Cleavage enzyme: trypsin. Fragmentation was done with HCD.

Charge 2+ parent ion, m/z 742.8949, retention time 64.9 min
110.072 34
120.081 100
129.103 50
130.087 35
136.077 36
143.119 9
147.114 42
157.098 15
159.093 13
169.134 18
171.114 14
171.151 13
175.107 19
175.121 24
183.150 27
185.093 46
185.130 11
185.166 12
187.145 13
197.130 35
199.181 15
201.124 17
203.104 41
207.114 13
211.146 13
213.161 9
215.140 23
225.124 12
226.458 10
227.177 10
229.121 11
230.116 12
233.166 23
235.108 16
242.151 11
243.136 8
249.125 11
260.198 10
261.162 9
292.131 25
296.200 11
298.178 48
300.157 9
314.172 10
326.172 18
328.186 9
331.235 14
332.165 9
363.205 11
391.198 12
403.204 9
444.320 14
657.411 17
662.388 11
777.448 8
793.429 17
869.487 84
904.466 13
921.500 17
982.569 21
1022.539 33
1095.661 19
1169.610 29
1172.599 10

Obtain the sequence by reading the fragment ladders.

Neutral precursor mass: 1483.775 Da, from m/z 742.8949 at charge 2+.

y ions read from the C-terminal end; the starting point is water plus a proton (19.018):
y1 147.114: +128.096 = K
y2 260.198: +113.084 = L/I
y3 331.235: +71.037 = A
y4 444.320: +113.085 = L/I
y6 662.388: +218.068 = a mass that would fit A + M(+15.99), or M + S
y7 793.429: +131.041 = M
y8 921.500: +128.071 = Q
y9 1022.539: +101.039 = T
y10 1169.610: +147.071 = F
MH+ exceeds the last y ion by 315.17, corresponding to a gap (residues unknown)

That gives <315.17>FTQM<218.068>LALK; these steps do not settle the rest. Read L as L or I.

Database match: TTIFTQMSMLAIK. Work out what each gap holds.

315.17 = TTI (calculated 315.179)
218.068 = SM (calculated 218.073)
Total: 1483.778 Da calculated, 1483.775 Da from the precursor.

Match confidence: 0.99
Peak assignments: F immonium (120.08); y_1-H2O (129.10); b_3-H2O (298.18); b_2-H2O (185.09); y_1 (147.11); b_2 (203.10); y_1-NH3 (130.09); y_9 (1022.54); y_10 (1169.61); a_2 (175.11); y_7 (793.43); y_8 (921.50); y_4 (444.32); y_3 (331.24); y_8-NH3 (904.47); y_6 (662.39); y_2 (260.20); internal SML (332.17); internal SMLA (403.20)
Probable second peptide in the scan: SFGVLIPDQGIALR, charge 2, m/z 743.43; its peaks: y_1 (175.12); b_2 (235.11); b_3 (292.13); b_4 (391.20); y_6 (657.41); y_8 (869.49); y_9 (982.57); y_10 (1095.66)